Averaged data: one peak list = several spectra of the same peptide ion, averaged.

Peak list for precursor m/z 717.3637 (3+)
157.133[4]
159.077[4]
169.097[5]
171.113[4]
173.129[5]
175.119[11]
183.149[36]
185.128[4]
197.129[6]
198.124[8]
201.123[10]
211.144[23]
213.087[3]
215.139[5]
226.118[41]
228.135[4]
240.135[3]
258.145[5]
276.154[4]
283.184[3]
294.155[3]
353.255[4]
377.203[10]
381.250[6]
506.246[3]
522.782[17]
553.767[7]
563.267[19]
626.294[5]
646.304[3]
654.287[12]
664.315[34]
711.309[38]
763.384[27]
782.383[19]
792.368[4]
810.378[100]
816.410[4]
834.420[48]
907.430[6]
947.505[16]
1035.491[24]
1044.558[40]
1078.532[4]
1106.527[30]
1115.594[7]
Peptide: Q[Gln->pyro-Glu]IYEHGVPQAPLAVTGETEK
Confidence: confident
Elemental formula: C96H148N24O32
Calculated mass: 2149.0691 Da
Share of listed intensity explained: 95%
Cleavages seen: 14 of 19
Protein match: DNA gyrase subunit B (gyrB, P0AES6)
Protein positions: 143-162
Identified fragments:
157.13  int. LA-CO
159.08  int. TG
169.10  int. AP
171.11  int. AV
173.13  int. VT-CO
183.15  int. PL-CO
185.13  int. LA
197.13  a(2)
198.12  int. PQ-CO
201.12  int. VT
211.14  int. PL
226.12  int. PQ
258.15  y(2)-H2O
276.15  y(2)
294.16  int. HGV
377.20  y(3)
381.25  int. PLAV
506.25  y(4)
522.78  y(10)^2
553.77  b(10)^2
563.27  y(5)
626.29  a(5)
646.30  y(6)-H2O
654.29  b(5)
664.32  y(6)
711.31  b(6)
763.38  y(7)
782.38  a(7)
792.37  b(7)-H2O
810.38  b(7)
816.41  y(8)-H2O
834.42  y(8)
907.43  b(8)
947.51  y(9)
1035.49  b(9)
1044.56  y(10)
1078.53  a(10)
1106.53  b(10)
1115.59  y(11)

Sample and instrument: Sample source (organism): Escherichia coli. Fragmentation: HCD.